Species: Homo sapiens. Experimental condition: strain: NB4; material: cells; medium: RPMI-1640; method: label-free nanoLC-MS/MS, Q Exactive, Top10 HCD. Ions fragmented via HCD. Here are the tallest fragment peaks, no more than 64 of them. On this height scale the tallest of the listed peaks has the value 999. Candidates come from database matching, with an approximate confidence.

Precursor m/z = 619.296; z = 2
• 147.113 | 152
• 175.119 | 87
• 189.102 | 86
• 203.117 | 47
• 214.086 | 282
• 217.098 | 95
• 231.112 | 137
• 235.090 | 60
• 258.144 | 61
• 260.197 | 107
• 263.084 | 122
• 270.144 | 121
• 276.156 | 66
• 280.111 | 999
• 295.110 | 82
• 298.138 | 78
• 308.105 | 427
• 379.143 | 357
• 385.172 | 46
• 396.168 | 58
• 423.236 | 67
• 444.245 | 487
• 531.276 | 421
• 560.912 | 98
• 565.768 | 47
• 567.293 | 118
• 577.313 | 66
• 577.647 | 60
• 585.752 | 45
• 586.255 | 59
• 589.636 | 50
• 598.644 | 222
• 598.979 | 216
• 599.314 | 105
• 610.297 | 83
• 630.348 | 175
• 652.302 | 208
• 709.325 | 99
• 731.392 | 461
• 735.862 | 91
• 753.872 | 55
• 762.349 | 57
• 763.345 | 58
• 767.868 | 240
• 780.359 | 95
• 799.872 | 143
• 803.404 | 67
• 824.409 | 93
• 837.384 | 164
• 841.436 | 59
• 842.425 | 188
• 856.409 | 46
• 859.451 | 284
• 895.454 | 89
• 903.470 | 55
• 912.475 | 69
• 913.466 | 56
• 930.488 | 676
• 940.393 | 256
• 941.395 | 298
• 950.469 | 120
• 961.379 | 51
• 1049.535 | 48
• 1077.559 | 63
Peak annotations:
147.11: y1 +K
276.16: y2 +E
444.25: y4 +PA
531.28: y5 +S
630.35: y6 +V
731.39: y7 +T
859.45: y8 +Q
930.49: y9 +A
1077.56: y10 +F
308.11: b2 +C(+57.02)F
379.14: b3 +A
258.14: y2-H2O
841.44: y8-H2O
842.43: y8-NH3
912.48: y9-H2O
913.47: y9-NH3
280.11: a2
610.30: parent-H2O 2+
298.14: int. PAE
385.17: int. SPAE
Best match: C(+57.02)FAQTVSPAEK - 99%
Modifications: carbamidomethylation on C1 | Monoisotopic mass: 1236.5809 Da | Bond coverage: 9 of 10 | Taxon: Homo sapiens | Observed mass: 1236.577 Da | Stretches of unproven order: P8-A9
Further peaks fit a co-eluting peptide: FM(+15.99)C(+57.02)QGGDFTR/2 at m/z 617.75, with y1 175.12, b2 295.11, y3 423.24, y6 652.30, y7 780.36, y8 940.39